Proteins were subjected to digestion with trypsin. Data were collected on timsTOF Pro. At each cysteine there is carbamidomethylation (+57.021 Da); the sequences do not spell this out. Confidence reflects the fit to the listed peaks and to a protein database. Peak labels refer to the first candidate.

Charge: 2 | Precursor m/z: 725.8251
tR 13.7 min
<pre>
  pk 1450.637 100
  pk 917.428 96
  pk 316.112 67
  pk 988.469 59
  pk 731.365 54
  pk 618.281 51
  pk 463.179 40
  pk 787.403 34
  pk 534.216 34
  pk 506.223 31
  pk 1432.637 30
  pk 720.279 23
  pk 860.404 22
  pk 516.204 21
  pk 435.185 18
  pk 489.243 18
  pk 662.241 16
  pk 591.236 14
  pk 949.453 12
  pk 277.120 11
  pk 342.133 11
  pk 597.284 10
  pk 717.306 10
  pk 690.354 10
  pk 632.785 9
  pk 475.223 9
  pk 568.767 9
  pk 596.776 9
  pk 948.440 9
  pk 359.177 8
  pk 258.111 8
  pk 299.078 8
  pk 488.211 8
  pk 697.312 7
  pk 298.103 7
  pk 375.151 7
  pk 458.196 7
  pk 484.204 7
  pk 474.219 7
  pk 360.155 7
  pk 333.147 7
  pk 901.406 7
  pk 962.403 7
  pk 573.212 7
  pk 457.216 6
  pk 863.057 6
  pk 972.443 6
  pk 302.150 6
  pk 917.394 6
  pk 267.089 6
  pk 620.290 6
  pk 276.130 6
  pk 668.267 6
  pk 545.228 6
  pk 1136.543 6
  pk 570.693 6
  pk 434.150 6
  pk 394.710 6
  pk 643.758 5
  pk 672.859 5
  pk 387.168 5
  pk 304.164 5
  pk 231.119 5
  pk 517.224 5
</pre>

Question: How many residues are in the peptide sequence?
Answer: A total of 13 residues.

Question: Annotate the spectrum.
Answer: 304.164 y2, 489.243 y4, 618.281 y5, 731.365 y6, 860.404 y7, 917.428 y8, 988.469 y9, 632.785 y11++, 697.312 y12++, 316.112 b3, 463.179 b4, 534.216 b5, 591.236 b6, 720.279 b7, 962.403 b9, 298.103 b3-H2O, 516.204 b5-H2O, 435.185 a4, 506.223 a5, 717.306 prec-NH3++, 1450.637 prec, 276.130 int(FAG)

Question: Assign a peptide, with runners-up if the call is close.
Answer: GEEFAGELENAER [99%]

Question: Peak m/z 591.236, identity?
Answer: m/z 591.236, ion b6, the first 6 residues (GEEFAG), charge 1+.

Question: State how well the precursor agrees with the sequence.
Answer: Calculated m/z 725.8259 implies an error of -1.1 ppm.

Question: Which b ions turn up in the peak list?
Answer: b3, b4, b5, b6, b7 and b9.

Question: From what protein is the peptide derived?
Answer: Probable DNA-binding protein SNT1 (SNT1, P25357), residues 808 to 820.